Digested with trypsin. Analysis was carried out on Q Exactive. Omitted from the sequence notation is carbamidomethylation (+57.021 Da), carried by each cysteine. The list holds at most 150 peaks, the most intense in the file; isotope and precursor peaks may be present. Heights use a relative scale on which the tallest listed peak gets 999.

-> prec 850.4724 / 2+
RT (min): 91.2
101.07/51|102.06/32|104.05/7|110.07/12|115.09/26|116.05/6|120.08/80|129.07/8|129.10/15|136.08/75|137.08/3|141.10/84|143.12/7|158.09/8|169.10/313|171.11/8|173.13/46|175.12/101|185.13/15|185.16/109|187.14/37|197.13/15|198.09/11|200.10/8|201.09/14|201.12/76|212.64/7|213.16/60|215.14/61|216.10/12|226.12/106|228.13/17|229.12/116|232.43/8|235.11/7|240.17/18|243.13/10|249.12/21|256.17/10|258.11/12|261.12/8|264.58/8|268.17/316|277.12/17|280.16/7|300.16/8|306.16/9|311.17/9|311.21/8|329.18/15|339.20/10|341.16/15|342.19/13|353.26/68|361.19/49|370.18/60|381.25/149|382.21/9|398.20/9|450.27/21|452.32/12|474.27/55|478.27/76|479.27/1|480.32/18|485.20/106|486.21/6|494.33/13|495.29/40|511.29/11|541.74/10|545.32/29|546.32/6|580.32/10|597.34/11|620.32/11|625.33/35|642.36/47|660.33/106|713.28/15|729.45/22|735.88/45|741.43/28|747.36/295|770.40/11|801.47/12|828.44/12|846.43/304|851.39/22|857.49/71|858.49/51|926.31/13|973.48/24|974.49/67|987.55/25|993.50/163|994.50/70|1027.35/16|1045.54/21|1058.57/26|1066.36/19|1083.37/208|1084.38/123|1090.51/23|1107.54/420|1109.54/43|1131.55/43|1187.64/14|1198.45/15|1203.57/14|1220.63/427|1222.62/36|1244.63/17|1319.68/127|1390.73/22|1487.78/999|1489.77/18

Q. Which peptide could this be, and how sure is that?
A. LVPAVLNFVSGELGER
Match probability: 0.99

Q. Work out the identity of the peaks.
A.
m/z 102.06: imm(E)
m/z 120.08: imm(F)
m/z 141.10: internal PA-CO
m/z 143.12: internal AV-CO
m/z 158.09: y1-NH3
m/z 169.10: internal PA
m/z 171.11: internal AV
m/z 175.12: y1
m/z 185.16: a2
m/z 197.13: internal VP
m/z 213.16: b2
m/z 215.14: internal EL-CO
m/z 228.13: internal LN
m/z 243.13: internal EL
m/z 268.17: internal VPA
m/z 300.16: internal GEL
m/z 353.26: a4
m/z 361.19: y3
m/z 381.25: b4
m/z 452.32: a5
m/z 474.27: y4
m/z 480.32: b5
m/z 495.29: internal PAVLN
m/z 642.36: internal PAVLNF
m/z 660.33: y6
m/z 735.88: y14-NH3^2
m/z 747.36: y7
m/z 846.43: y8
m/z 993.50: y9
m/z 1090.51: y10-NH3
m/z 1107.54: y10
m/z 1220.63: y11
m/z 1319.68: y12
m/z 1390.73: y13
m/z 1487.78: y14

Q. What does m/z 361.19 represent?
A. The ion observed at m/z 361.19 is y3. It represents the last 3 residues (GER), charge 1+.

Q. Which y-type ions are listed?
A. y1, y3, y4, y6, y7, y8, y9, y10, y11, y12, y13 and y14.